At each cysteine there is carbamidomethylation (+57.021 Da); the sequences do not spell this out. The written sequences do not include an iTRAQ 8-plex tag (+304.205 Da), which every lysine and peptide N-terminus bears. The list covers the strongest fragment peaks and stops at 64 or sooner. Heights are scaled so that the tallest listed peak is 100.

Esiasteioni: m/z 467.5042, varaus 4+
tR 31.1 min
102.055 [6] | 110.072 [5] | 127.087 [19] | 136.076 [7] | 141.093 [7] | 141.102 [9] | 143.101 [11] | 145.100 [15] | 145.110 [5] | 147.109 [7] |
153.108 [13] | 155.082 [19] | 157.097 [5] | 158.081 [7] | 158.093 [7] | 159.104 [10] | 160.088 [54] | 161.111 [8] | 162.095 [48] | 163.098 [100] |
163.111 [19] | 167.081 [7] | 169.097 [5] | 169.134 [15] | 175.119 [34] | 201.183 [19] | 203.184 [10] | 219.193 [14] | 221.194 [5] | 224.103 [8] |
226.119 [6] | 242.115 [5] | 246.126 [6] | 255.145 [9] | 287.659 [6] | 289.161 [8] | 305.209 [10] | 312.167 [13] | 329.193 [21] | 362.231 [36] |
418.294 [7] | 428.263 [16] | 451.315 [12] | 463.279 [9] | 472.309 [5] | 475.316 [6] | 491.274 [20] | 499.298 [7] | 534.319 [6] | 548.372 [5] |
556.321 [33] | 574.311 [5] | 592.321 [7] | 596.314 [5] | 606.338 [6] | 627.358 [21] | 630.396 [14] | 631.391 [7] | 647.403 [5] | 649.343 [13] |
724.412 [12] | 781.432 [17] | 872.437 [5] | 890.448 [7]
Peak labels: 175.119 y1 +R, 329.193 y3 +GP, 428.263 y4 +V, 499.298 y5 +A, 556.321 y6 +G, 627.358 y7 +A, 724.412 y8 +P, 781.432 y9 +G, 362.231 b1 +G, 491.274 b2 +E, 592.321 b3 +T, 649.343 b4 +G, 890.448 b7 +PSG, 158.093 y1-NH3, 255.145 y2-NH3, 312.167 y3-NH3, 574.311 b3-H2O, 872.437 b7-H2O, 463.279 a2, 224.103 int(GPS-H2O), 226.119 int(GPA), 242.115 int(GPS), 102.055 imm E
Assignment: GETGPSGPVGPAGAVGPR
Reliability: confident, 99%
Close rivals: none found
Elemental formula: C73[13C]7H131N24[15N]O26
Theoretical neutral mass: 1865.9902 Da
Precursor mass error: -1.4 ppm
Share of listed intensity explained: 37%
Cleavages seen: 13 of 17
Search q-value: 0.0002
Protein match: Collagen alpha-2(I) chain (COL1A2, P08123)
Measured neutral mass: 1865.988 Da

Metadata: Biological source: Homo sapiens. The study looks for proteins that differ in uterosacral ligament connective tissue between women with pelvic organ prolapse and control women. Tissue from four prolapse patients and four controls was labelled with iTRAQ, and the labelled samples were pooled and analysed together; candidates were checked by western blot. Conditions of this sample: material: uterosacral ligament connective tissue. The peptides come from proteins digested with trypsin. Acquisition instrument: Q Exactive.